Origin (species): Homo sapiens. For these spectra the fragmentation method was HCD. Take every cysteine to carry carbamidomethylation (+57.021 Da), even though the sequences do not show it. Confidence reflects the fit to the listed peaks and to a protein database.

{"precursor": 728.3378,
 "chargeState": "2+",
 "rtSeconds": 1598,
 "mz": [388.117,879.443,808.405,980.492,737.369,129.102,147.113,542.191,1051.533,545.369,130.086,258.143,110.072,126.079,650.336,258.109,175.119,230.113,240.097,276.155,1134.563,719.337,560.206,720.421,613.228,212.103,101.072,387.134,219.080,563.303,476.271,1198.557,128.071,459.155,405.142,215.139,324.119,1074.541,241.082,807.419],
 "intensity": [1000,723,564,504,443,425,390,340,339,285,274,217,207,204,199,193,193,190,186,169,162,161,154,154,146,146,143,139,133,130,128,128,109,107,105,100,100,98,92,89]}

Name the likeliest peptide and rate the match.
QEM(ox)ATAASSSSLEK
Confidence: confident, 99%

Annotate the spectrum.
a1 at 101.07, y1-H2O at 129.10, y1-NH3 at 130.09, y1 at 147.11, internal-M(ox)A at 219.08, a2 at 230.11, b2-H2O at 240.10, b2-NH3 at 241.08, b2 at 258.11, y2-H2O at 258.14, y2 at 276.16, b3-H2O at 387.13, b3-NH3 at 388.12, b3 at 405.14, b4-NH3 at 459.16, y4 at 476.27, b5-NH3 at 560.21, y5 at 563.30, y6 at 650.34, prec-H2O++ at 719.34, y7 at 737.37, y8 at 808.41, y9 at 879.44, y10 at 980.49, y11 at 1051.53, y12-CH4SO at 1134.56, y12 at 1198.56